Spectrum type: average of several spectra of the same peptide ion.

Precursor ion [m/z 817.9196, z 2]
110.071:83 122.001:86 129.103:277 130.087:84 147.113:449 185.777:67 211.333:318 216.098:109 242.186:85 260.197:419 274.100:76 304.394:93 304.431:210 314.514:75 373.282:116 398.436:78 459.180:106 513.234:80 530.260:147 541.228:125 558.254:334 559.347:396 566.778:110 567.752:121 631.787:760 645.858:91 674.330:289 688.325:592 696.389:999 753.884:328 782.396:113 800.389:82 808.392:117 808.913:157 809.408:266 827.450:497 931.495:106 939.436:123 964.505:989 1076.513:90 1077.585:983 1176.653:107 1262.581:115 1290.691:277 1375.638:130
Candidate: AGN(deam)TNVIHMHGELLK
Conf.: confident
PTMs: deamidation on N3
Explained intensity: 85%
Protein: NAD-dependent protein deacylase (cobB, P75960)
Residues: 138-152
Organism: Escherichia coli
Residues whose order the peaks leave open: N3-T4, G11-E12
Fragment matches: 110.071 (Imm-H), 129.103 (y1-H2O), 130.087 (y1-NH3), 147.113 (y1), 216.098 (a3), 242.186 (y2-H2O), 260.197 (y2), 274.100 (GN(deam)T internal), 373.282 (y3), 459.180 (b5), 530.260 (a6), 541.228 (b6-NH3), 558.254 (b6), 559.347 (y5), 631.787 (b12²⁺), 645.858 (y11²⁺), 688.325 (b13²⁺), 696.389 (y6), 753.884 (y13²⁺), 782.396 (y14²⁺), 808.392 (b8), 808.913 (parent-H2O²⁺), 809.408 (parent-NH3²⁺), 827.450 (y7), 939.436 (b9), 964.505 (y8), 1076.513 (b10), 1077.585 (y9), 1176.653 (y10), 1262.581 (b12), 1290.691 (y11), 1375.638 (b13)

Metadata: Sample species: Escherichia coli. Ion dissociation was performed by HCD.